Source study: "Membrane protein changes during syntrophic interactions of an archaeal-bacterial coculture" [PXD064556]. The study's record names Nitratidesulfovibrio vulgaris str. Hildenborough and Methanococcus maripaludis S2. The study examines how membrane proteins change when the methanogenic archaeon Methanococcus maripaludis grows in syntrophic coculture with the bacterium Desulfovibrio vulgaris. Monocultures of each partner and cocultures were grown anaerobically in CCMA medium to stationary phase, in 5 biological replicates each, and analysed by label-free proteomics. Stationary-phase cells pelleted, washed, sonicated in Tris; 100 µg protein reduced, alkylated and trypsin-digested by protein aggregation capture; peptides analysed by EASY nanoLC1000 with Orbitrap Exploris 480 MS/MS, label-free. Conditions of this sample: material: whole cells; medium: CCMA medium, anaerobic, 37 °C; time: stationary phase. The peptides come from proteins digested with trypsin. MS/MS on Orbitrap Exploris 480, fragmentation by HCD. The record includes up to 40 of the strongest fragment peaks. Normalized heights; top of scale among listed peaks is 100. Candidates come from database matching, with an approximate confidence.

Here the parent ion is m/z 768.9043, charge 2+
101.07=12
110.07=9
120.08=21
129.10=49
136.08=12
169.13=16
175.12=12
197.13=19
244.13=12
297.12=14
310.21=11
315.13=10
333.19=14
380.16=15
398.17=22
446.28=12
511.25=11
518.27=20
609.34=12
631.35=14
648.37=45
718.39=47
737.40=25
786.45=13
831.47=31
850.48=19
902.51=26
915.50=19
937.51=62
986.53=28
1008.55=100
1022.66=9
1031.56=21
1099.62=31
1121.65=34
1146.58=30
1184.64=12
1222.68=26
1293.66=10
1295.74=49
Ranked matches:
1. EGQTLASIQYLASR - 0.90
Mass error: -0.2 ppm | Backbone bonds with an ion: 10 of 13 | Protein: RNA-binding protein KhpB (khpB, Q72D52) | Position in protein: 325-338 | Protein's organism: Nitratidesulfovibrio vulgaris | Order taken from the database: E1-Q3, A12-S13
Peak annotations:
101.07=12 immonium Q
110.07=9 ?
120.08=21 ?
129.10=49 ?
136.08=12 immonium Y
169.13=16 ?
175.12=12 y1+
197.13=19 ?
244.13=12 ?
297.12=14 b3-H2O+
310.21=11 ?
315.13=10 b3+
333.19=14 y3+
380.16=15 ?
398.17=22 b4-H2O+
446.28=12 y4+
511.25=11 b5-H2O+
518.27=20 ?
609.34=12 y5+
631.35=14 ?
648.37=45 ?
718.39=47 ?
737.40=25 y6+
786.45=13 ?
831.47=31 ?
850.48=19 y7+
902.51=26 ?
915.50=19 ?
937.51=62 y8+
986.53=28 ?
1008.55=100 y9+
1022.66=9 ?
1031.56=21 ?
1099.62=31 ?
1121.65=34 y10+
1146.58=30 ?
1184.64=12 ?
1222.68=26 y11+
1293.66=10 ?
1295.74=49 ?
Likely co-fragmented peptide: AATFDEALSIANGTR, charge 2, m/z 768.89; its peaks: b3+ 244.13, y5+ 518.27, y6+ 631.35, y7+ 718.39, y8+ 831.47, y9+ 902.51, y10+ 1031.56, y11+ 1146.58, y12+ 1293.66